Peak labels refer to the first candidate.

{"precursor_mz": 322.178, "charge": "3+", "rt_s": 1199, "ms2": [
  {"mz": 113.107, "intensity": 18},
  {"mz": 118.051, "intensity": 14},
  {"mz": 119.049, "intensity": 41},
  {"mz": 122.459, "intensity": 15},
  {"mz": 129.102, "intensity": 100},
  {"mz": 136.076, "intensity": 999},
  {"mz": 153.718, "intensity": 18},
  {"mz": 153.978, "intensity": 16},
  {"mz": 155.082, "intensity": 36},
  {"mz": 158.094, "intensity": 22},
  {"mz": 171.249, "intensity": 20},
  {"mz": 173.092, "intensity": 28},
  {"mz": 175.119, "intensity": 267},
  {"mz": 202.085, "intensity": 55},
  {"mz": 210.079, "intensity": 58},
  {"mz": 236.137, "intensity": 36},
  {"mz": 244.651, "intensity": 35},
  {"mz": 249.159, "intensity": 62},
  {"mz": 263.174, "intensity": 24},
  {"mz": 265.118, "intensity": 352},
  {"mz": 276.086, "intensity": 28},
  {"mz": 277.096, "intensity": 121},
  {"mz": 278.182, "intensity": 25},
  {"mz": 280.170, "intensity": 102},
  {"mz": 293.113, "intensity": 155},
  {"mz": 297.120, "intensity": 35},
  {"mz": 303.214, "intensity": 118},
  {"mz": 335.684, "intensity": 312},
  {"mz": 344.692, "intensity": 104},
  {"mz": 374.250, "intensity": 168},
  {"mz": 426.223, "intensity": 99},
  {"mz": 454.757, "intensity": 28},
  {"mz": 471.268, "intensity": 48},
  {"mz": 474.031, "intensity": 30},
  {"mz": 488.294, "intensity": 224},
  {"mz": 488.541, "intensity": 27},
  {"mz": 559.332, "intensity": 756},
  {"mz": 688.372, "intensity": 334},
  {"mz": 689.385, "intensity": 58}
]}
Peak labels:
175.119: y1 +R
303.214: y2 +K
374.250: y3 +A
488.294: y4 +N
244.651: y4++
559.332: y5 +A
280.170: y5++
688.372: y6 +E
344.692: y6++
426.223: y7++ +Y
158.094: y1-NH3
471.268: y4-NH3
236.137: y4-NH3++
335.684: y6-H2O++
249.159: a2
265.118: int. YE-CO
293.113: int. YE
136.076: imm(Y)
Suggested sequence: IYEANAKR - 99%
Monoisotopic mass: 963.5138 Da; Matched intensity: 84%; Cleavages seen: 7 of 7; From protein: Serine/threonine-protein kinase VRK1 (VRK1, Q99986); Residues: 141-148; Observed mass: 963.512 Da; Residues the ladder does not order: none

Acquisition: The biological material was derived from Homo sapiens. The sample was digested using trypsin. MS/MS fragmentation: HCD.